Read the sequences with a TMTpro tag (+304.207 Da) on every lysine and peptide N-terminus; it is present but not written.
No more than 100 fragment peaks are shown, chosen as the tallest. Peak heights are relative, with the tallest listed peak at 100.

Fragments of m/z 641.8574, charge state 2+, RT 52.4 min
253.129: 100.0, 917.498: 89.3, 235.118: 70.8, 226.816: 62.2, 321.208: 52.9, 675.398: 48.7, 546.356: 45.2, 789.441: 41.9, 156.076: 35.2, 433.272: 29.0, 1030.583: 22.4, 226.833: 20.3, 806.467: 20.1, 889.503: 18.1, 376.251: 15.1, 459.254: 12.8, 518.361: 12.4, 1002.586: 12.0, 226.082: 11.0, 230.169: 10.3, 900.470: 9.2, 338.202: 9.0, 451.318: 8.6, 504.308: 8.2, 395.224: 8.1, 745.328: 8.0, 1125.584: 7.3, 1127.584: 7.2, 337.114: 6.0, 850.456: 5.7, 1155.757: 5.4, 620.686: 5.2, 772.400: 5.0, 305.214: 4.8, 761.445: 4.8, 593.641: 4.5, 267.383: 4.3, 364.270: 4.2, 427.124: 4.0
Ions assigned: {"y1": 156.076, "y2-H2O": 235.118, "y2": 253.129, "intact tag": 305.214, "b1": 376.251, "b2": 433.272, "a3": 518.361, "b3": 546.356, "b4": 675.398, "a5": 761.445, "b5": 789.441, "a6": 889.503, "b6-NH3": 900.470, "b6": 917.498, "a7": 1002.586, "b7": 1030.583}
Assignment: AGLENQLPH
P(correct): 0.99
Alternative assignments: nothing close
Modifications: only the fixed ones
Precursor mass error: +0.0 ppm
Intensity explained: 66%
Cleavages seen: 8 of 8
Neutral mass: 1281.700 Da
Peptide ends: one end was not made by the enzyme
Stretches of unproven order: none

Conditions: The proteins underwent trypsin digestion. Source instrument: Orbitrap Fusion Lumos.